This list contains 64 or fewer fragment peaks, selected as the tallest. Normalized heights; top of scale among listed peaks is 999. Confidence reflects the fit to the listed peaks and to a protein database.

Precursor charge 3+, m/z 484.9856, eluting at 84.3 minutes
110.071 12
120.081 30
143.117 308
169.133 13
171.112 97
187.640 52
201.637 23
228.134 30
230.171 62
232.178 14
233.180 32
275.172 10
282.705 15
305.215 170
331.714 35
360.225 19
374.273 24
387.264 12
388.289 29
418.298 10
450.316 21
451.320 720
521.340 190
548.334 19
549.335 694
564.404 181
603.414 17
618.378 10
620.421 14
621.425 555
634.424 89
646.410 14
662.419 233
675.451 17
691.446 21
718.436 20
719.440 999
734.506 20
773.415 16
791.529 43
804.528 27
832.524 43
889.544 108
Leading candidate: [TMTpro]-PFLGIGLK[TMTpro] [0.99]
Modified residues: a TMTpro tag on the N-terminus and a TMTpro tag on K8; Chemical formula: C58[13C]14H119N11[15N]4O15; Calculated mass: 1451.9361 Da; Bonds covered: 6 of 7; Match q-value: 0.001; Source protein: Importin subunit beta-1 (KPNB1, Q14974); Protein positions: 652-659; Precursor neutral mass: 1451.935 Da
What each peak is: 451.320 is y1; 564.404 is y2; 282.705 is y2^2; 621.425 is y3; 734.506 is y4; 791.529 is y5; 549.335 is b2; 662.419 is b3; 719.440 is b4; 832.524 is b5; 889.544 is b6; 603.414 is y3-18; 374.273 is a1; 521.340 is a2; 634.424 is a3; 691.446 is a4; 804.528 is a5; 143.117 is internal LG-28; 171.112 is internal LG; 228.134 is internal GIG; 120.081 is imm. F; 305.215 is cleaved tag

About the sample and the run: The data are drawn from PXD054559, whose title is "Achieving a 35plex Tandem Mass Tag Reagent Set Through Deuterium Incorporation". Biological source: Homo sapiens. Recorded for this sample: material: cells. Digestion enzyme: trypsin. Precursor fragmentation: HCD.